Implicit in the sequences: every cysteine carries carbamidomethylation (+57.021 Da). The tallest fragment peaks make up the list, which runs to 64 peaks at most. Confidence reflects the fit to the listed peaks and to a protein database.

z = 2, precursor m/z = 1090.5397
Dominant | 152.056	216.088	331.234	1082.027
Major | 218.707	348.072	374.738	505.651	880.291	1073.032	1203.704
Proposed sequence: STESNTNQDTNTTKDVIALK (60%) / anything else (40%)
Observed mass: 2179.065 Da
Peaks accounted for: 331.234 = y3, 1082.027 = precursor-NH3++, 1203.704 = y11

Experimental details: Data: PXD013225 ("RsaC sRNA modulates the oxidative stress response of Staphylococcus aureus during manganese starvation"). The sample material stems from Staphylococcus aureus. Proteolytic enzyme: trypsin.